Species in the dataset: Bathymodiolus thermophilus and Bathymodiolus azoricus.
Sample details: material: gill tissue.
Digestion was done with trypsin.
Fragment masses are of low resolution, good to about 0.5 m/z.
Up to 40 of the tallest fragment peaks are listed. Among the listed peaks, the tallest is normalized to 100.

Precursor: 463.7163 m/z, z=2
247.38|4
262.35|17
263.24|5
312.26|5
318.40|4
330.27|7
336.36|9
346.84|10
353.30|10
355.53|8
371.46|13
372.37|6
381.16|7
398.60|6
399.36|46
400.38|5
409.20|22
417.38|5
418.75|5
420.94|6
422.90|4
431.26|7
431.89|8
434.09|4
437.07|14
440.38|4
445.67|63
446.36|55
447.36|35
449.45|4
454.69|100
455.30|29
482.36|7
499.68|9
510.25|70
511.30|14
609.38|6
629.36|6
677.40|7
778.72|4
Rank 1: ESTVTM(ox)SR - high, 99%
Formula: C35H63N11O16S; Theoretical neutral mass: 925.4175 Da; Precursor error: +0.6 ppm; Matched intensity: 45%; Backbone bonds with an ion: 5 of 7; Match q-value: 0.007; Measured neutral mass: 925.418 Da
Labelled peaks: 262.35 y2 | 346.84 y6-H2O^2 | 399.36 y7^2 | 409.20 y3 | 417.38 b4 | 454.69 parent-H2O^2 | 510.25 y4 | 511.30 y4+i | 609.38 y5